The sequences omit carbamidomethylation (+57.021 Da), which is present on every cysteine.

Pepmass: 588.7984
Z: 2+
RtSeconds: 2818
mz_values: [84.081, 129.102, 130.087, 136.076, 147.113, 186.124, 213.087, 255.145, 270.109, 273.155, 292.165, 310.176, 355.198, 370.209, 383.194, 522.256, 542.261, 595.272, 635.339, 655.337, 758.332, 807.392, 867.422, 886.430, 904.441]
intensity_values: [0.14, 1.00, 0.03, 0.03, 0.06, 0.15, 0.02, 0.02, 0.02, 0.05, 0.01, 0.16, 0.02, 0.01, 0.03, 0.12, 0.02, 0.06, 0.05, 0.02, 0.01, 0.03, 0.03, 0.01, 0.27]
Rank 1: SGKPGDLPDYK (confidence 0.99)
Share of listed intensity explained: 92% | Bonds covered: 6 of 10 | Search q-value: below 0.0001 | Organism: Leishmania tarentolae | Neutral mass: 1175.582 Da | Order not fixed by the main ion series: S1-K3, G5-D6, P8-D9
Assigned peaks: {"y1-H2O+": 129.102, "y8+": 904.441, "y2+": 310.176, "Imm-K-NH3": 84.081, "y4+": 522.256, "internal PGDLPD": 595.272, "y1+": 147.113, "b3+": 273.155, "y5+": 635.339, "Imm-Y": 136.076, "b9+": 867.422, "internal PGDL": 383.194, "y1-NH3+": 130.087, "y7+": 807.392, "internal PGD": 270.109, "b6+": 542.261, "b7+": 655.337, "b3-H2O+": 255.145, "y8-H2O+": 886.430, "y2-H2O+": 292.165, "b4+": 370.209}

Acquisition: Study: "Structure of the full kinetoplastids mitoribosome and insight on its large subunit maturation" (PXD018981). Organisms in this study: Leishmania tarentolae and Trypanosoma cruzi cruzi. The proteins were cleaved with trypsin. Acquisition instrument: Q Exactive.